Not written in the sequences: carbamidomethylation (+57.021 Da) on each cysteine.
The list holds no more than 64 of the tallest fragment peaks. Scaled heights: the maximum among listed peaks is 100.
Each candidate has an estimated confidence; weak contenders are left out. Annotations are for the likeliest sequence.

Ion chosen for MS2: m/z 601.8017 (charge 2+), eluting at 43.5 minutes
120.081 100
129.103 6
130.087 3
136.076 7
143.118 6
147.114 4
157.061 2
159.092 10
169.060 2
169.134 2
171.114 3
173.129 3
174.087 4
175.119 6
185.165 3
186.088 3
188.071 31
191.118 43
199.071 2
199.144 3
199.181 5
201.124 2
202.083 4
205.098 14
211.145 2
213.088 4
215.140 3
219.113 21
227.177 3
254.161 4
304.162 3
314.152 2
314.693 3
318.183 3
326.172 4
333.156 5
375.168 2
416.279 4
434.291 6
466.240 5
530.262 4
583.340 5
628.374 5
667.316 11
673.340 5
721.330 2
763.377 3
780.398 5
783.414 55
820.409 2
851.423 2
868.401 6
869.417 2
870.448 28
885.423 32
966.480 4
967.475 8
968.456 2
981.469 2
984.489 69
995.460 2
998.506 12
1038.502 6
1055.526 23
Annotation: immonium F at 120.081, y8 at 984.489, y6 at 783.414, a2 at 191.118, b8 at 885.423, y7 at 870.448, y9 at 1055.526, b2 at 219.113, y1 at 205.098, b9 at 998.506, immonium W at 159.092, y9-NH3 at 1038.502, b8-NH3 at 868.401, int(PRPD) at 466.240, b3 at 333.156, b6 at 673.340, int(PR) at 254.161, y8-H2O at 966.480, int(PDL) at 326.172, int(NS) at 202.083, y4 at 530.262, int(PD) at 213.088, int(NS-CO) at 174.087, y2 at 318.183, int(AN) at 186.088
ID: FANSPRPDLW
Match confidence: confident
Calculated mass: 1201.5880 Da; Matched intensity: 73%; Neutral mass: 1201.589 Da; Stretches of unproven order: P5-R6, P7-D8

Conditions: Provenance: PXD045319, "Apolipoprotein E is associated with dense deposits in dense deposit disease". Species of origin: Homo sapiens. Conditions of this sample: material: laser-microdissected glomeruli (FFPE kidney biopsy). Protein digestion was performed with trypsin.